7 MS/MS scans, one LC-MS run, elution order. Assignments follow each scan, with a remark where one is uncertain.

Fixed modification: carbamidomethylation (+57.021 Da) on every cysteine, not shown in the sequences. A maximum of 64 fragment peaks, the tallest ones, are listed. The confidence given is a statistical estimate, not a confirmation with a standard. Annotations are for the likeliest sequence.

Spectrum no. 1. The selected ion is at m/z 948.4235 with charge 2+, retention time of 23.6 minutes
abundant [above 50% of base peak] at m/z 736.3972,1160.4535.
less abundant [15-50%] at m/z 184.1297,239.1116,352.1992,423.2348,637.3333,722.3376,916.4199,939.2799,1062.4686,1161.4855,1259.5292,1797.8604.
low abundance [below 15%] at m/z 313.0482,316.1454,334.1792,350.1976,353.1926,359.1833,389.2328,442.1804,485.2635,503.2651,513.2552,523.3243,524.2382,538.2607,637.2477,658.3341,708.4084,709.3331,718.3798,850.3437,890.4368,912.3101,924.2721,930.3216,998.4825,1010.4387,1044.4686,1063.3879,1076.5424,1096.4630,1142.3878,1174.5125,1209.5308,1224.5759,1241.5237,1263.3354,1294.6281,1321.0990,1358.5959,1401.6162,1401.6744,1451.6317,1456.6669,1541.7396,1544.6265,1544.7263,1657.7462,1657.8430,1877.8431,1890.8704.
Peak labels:
  239.1116 b2
  352.1992 b3
  423.2348 b4
  524.2382 y4
  538.2607 b5
  637.3333 b6
  708.4084 a7
  718.3798 b7-H2O
  722.3376 y6
  736.3972 b7
  1062.4686 y10-H3PO4
  1063.3879 y9
  1076.5424 b11-H3PO4
  1160.4535 y10
  1174.5125 b11
  1241.5237 y11-H2O
  1259.5292 y11
  1358.5959 y12
  1544.6265 y14
  1657.7462 y15
Best hit: THLADVVPSSS(ph)PTTM(ox)EK
Posterior probability: 70%
Also possible: THLADVVPS(ph)SSPTTM(ox)EK (prob. 15%); THLADVVPSS(ph)SPTTM(ox)EK (prob. 10%)
The fragments leave the site open.
Observed mass: 1894.832 Da

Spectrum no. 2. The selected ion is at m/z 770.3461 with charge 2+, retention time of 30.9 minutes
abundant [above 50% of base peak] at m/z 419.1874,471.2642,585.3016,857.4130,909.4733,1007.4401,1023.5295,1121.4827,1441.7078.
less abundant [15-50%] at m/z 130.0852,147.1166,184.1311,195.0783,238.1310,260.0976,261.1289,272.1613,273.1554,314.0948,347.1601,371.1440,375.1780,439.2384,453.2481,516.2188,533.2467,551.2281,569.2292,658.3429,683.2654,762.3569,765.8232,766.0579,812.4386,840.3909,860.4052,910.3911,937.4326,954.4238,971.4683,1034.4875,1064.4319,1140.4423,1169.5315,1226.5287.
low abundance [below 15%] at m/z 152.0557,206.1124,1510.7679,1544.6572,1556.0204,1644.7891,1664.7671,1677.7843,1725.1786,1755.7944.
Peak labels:
  130.0852 y1-NH3
  272.1613 b3
  273.1554 y3-H3PO4
  419.1874 b4
  471.2642 y5-H3PO4
  516.2188 b5-NH3
  533.2467 b5
  551.2281 y5-H2O
  569.2292 y5
  585.3016 y6-H3PO4
  683.2654 y6
  812.4386 y8-H3PO4
  840.3909 b8-NH3
  857.4130 b8
  909.4733 y9-H3PO4
  910.3911 y8
  954.4238 b9-NH3
  971.4683 b9
  1007.4401 y9
  1023.5295 y10-H3PO4
  1121.4827 y10
  1169.5315 b11
Best hit: SALM(ox)NPNLNPTGS(ph)K
Posterior probability: 90%
Also possible: SALM(ox)NPNLNPT(ph)GSK (prob. 10%)
The fragments leave the site open.
Observed mass: 1538.678 Da

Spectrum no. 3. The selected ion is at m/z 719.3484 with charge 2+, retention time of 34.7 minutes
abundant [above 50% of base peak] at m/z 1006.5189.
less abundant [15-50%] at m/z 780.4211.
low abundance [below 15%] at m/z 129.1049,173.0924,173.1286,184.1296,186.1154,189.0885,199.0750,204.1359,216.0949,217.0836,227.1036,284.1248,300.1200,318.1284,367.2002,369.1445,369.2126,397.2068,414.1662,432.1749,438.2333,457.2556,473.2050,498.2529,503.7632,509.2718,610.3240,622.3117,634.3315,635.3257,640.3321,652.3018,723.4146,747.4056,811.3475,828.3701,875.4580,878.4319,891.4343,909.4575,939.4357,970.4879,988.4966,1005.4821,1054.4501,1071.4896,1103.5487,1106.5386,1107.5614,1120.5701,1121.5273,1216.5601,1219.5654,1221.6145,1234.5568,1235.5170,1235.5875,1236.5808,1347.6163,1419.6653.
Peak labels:
  173.0924 internal-TA
  189.0885 a2
  199.0750 b2-H2O
  204.1359 y2
  217.0836 b2
  227.1036 internal-PE
  284.1248 internal-PEG
  300.1200 b3-H2O
  318.1284 b3
  367.2002 y3
  397.2068 internal-PEGL
  414.1662 b4-H2O
  432.1749 b4
  438.2333 y4
  498.2529 internal-PEGLT
  503.7632 y10++
  509.2718 y5
  610.3240 y6
  723.4146 y7
  780.4211 y8
  811.3475 b8-NH3
  828.3701 b8
  909.4575 y9
  988.4966 y10-H2O
  1006.5189 y10
  1054.4501 b11-NH3
  1071.4896 b11
  1103.5487 y11-NH3
  1120.5701 y11
  1216.5601 b12-H2O
  1221.6145 y12
  1234.5568 b12
Best hit: TDTNPEGLTAAYGK
Posterior probability: 99%
Observed mass: 1436.682 Da

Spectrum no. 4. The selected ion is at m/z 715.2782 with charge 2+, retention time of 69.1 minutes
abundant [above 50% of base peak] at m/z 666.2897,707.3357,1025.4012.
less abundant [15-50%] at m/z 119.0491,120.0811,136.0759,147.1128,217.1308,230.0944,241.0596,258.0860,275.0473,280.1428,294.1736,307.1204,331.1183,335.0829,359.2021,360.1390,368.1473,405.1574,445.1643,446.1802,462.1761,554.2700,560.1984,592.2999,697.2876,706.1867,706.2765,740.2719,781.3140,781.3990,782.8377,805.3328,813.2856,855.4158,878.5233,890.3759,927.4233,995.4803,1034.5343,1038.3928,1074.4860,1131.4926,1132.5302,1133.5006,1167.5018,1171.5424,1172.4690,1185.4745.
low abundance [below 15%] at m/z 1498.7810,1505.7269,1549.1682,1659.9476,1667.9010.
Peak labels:
  120.0811 Imm-F
  136.0759 Imm-Y
  147.1128 y1
  230.0944 a2
  258.0860 b2
  405.1574 b3
  462.1761 b4
  592.2999 y5-H3PO4
  666.2897 p-H3PO4++
  706.2765 p-H2O++
  707.3357 y6-H3PO4
  740.2719 b6
  927.4233 y8-H3PO4
  1025.4012 y8
  1038.3928 b9-H3PO4
  1074.4860 y9-H3PO4
  1171.5424 y10-H3PO4
  1172.4690 y9
  1185.4745 b10-H3PO4
Best hit: CPFGYDSQT(ph)FK
Posterior probability: 50%
Also possible: CPFGYDS(ph)QTFK (prob. 50%)
The fragments leave the site open.
Observed mass: 1428.542 Da

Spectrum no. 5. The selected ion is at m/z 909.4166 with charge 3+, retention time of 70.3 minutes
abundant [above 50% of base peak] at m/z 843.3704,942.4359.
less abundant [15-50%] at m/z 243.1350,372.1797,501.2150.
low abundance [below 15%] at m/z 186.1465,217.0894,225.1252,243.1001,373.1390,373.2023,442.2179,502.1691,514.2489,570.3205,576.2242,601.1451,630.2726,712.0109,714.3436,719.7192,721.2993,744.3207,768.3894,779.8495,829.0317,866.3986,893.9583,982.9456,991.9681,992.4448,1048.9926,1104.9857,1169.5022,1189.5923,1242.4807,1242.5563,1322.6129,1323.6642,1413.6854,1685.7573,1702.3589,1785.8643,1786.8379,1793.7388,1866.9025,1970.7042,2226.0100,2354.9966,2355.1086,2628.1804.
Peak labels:
  225.1252 b2-H2O
  243.1350 b2
  372.1797 b3
  373.2023 y3
  501.2150 b4
  514.2489 internal-PTTVD
  570.3205 y5-H3PO4
  630.2726 b5
  843.3704 b7
  866.3986 y24+++
  942.4359 y18++
  982.9456 y19-H2O++
  991.9681 y19++
  1048.9926 y20++
  1104.9857 y21-NH3++
  1169.5022 y22-NH3++
  1242.5563 y23++
  1685.7573 y16
  1785.8643 y18-H3PO4
  1786.8379 y17
  2226.0100 y21
Best hit: (ac)-SIEEENVPTTVDSGAADTTVKS(ph)PEK
Posterior probability: 85%
Observed mass: 2725.228 Da

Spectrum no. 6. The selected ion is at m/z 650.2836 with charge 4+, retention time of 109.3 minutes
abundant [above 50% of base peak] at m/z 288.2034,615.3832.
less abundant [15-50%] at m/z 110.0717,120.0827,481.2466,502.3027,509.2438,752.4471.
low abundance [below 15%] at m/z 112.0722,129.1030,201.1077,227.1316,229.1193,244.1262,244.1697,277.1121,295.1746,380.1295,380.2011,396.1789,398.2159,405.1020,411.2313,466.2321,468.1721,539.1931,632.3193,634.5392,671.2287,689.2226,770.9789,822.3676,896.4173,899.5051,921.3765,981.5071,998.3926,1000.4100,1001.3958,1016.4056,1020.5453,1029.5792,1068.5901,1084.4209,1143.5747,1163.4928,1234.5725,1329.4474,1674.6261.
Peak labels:
  110.0717 Imm-H
  120.0827 Imm-F
  229.1193 internal-DL
  288.2034 y2
  398.2159 internal-FHL
  502.3027 y4
  509.2438 b4
  615.3832 y5
  752.4471 y6
  770.9789 b18+++
  899.5051 y7
  1001.3958 b8
  1143.5747 y9
Best hit: KNEHM(ox)TEDM(ox)FCDEFHLVDLR
Posterior probability: 90%
From protein: GDP-mannose 3,5-epimerase (At5g28840, Q93VR3) | Protein positions: 61-80 | Species: Arabidopsis thaliana | Observed mass: 2597.105 Da

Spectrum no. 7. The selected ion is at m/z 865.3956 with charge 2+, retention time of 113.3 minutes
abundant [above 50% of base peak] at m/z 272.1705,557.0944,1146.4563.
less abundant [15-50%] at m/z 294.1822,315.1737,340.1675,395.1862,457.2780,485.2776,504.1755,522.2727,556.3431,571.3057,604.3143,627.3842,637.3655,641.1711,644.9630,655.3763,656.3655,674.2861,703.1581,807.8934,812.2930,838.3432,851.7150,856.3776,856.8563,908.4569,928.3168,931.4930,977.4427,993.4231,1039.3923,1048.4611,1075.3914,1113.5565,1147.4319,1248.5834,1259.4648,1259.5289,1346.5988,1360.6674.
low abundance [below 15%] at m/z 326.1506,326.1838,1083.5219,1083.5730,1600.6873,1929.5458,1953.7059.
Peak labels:
  272.1705 y2
  627.3842 a8
  637.3655 b8-H2O
  655.3763 b8
  856.3776 p-H2O++
  931.4930 b10
  977.4427 y9-H3PO4
  1048.4611 y10-H3PO4
  1075.3914 y9
  1146.4563 y10
  1248.5834 y12-H3PO4
  1259.5289 y11
Best hit: VGGGLSLAFEDASSS(ph)PR
Posterior probability: 75%
Also possible: VGGGLSLAFEDAS(ph)SSPR (prob. 10%)
The fragments leave the site open.
Observed mass: 1728.777 Da

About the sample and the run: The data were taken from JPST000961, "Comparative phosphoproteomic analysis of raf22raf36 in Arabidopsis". Source species: Arabidopsis thaliana. The protein sample was treated with trypsin for digestion. Mass spectrometer: TripleTOF 5600.